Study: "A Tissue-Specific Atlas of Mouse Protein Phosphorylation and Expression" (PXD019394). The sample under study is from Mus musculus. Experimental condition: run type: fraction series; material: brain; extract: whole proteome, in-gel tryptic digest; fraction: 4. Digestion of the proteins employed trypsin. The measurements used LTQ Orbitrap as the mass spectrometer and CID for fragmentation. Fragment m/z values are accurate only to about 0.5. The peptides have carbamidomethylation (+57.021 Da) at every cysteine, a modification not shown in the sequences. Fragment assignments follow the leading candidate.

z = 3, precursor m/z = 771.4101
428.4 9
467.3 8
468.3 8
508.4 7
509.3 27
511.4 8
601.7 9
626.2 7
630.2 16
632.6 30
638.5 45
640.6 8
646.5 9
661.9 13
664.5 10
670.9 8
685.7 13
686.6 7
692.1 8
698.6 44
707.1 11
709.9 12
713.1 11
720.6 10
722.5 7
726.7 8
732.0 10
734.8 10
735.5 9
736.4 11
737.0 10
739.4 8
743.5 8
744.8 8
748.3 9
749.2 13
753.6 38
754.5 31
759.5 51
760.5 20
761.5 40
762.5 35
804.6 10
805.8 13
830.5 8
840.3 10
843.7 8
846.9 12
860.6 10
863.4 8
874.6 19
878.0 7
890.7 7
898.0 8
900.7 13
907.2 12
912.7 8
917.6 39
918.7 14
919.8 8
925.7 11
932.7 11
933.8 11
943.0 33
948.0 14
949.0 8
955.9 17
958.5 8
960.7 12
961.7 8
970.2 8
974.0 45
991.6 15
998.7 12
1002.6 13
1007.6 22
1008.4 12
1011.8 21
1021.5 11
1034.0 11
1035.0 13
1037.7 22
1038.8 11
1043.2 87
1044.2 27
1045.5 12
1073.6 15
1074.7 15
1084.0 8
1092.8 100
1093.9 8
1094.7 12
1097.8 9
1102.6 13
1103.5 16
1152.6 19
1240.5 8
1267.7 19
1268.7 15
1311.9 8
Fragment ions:
y6: 632.6
y7: 761.5
y8: 874.6
y9: 1037.7
y10: 1152.6
y11: 1267.7
y12²⁺: 698.6
y16²⁺: 943.0
y17²⁺: 1007.6
y18²⁺: 1043.2
y19²⁺: 1092.8
b4: 428.4
b7: 804.6
b8: 917.6
b11²⁺: 638.5
b16²⁺: 948.0
b17²⁺: 991.6
y7-H2O: 743.5
b6-NH3: 640.6
b8 isotope: 918.7
y9 isotope: 1038.8
y11 isotope: 1268.7
Proposed peptide: KVAEQTFIKDDYLETLSSPK (good, 90%)
Modifications: none | Monoisotopic mass: 2311.1947 Da | Explained intensity: 38% | Bonds covered: 14 of 19 | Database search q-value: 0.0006 | Protein: SH3-containing GRB2-like protein 3-interacting protein 1 (Sgip1, Q8VD37) | Observed mass: 2311.208 Da